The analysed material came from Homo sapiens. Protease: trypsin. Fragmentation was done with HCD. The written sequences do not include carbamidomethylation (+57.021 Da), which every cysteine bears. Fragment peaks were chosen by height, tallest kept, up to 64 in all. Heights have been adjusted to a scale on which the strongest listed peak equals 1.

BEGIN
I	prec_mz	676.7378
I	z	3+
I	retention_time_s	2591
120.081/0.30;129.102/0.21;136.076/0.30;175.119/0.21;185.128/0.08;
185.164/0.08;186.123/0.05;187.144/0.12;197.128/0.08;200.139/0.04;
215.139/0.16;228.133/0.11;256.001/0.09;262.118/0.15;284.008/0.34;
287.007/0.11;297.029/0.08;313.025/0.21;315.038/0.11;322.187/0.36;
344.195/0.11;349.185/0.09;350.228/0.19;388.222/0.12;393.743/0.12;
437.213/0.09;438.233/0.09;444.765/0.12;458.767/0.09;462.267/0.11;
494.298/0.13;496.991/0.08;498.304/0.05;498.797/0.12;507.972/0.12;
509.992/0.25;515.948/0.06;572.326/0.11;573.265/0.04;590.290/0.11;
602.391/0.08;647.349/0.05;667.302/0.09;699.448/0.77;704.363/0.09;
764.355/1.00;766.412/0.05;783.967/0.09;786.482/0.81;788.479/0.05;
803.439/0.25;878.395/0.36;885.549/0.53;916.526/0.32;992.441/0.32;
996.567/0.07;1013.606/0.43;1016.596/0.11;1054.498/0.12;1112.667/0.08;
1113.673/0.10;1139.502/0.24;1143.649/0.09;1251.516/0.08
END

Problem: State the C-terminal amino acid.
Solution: Arginine, i.e. R.

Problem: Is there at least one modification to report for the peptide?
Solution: None to report.

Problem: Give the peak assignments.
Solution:
y(1) 175.119
y(5) 602.391
y(6) 699.448
y(6)++ 350.228
y(7) 786.482
y(7)++ 393.743
y(8) 885.549
y(9) 1013.606
y(10) 1112.667
y(15)++ 783.967
b(3) 349.185
b(4) 462.267
b(6) 647.349
b(7) 704.363
b(8) 803.439
b(9) 916.526
b(9)++ 458.767
b(11) 1143.649
b(11)++ 572.326
y(9)-NH3 996.567
y(9)-H2O++ 498.304
y(9)-NH3++ 498.797
int. GK 186.123
int. VQ-CO 200.139
int. VQ 228.133
imm(Y) 136.076
y(10) isotope 1113.673

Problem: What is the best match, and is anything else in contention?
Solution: YGKLGQGVLVQVSPSLVKR
Assignment confidence: secure